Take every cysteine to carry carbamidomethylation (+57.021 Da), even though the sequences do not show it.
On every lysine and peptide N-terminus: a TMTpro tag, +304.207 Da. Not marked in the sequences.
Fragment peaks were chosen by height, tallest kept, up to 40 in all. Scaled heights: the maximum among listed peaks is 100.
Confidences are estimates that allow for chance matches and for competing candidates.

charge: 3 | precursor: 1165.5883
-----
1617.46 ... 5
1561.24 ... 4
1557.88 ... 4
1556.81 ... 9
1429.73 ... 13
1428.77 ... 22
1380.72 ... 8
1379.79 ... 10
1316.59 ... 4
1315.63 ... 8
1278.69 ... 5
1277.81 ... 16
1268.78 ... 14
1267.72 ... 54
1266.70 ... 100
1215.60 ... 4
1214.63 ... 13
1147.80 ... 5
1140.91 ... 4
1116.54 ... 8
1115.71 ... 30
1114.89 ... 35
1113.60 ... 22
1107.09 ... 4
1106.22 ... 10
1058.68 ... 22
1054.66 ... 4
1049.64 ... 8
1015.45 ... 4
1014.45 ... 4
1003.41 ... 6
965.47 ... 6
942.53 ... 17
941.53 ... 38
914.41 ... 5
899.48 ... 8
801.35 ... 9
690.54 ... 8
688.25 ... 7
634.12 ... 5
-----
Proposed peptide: ENTSYDVTTLQDEEGELPDLPGAEVLLSR
How sure: probable, 90%
Calculated mass: 3493.7273 Da
Fragment annotation: 941.53: y9, 1054.66: y10, 1266.70: y12, 634.12: y12++, 1379.79: y13, 690.54: y13++, 899.48: b5, 1014.45: b6, 1113.60: b7, 1214.63: b8, 1315.63: b9, 1428.77: b10, 1556.81: b11, 965.47: b14++, 1058.68: b16++, 1114.89: b17++, 1277.81: b20++, 1561.24: b26++, 1617.46: b27++, 1049.64: b16-H2O++, 1106.22: b17-H2O++, 942.53: y9 M+1, 1215.60: b8 M+1, 1267.72: y12 M+1, 1316.59: b9 M+1, 1380.72: y13 M+1, 1429.73: b10 M+1, 1557.88: b11 M+1

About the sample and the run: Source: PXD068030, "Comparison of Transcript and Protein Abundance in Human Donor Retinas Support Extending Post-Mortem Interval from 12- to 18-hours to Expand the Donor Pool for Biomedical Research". Sample species: Homo sapiens. The sample: material: retina (macular punch inferior to fovea); mixed in multiplex: post-mortem interval 12 h and 18 h, 7 donors; fraction: high pH fraction 20% acetonitrile. Enzymatic digestion was performed using trypsin. Instrument: Orbitrap Eclipse (fragmentation by CID). The fragment scans are low resolution (about ±0.5 m/z).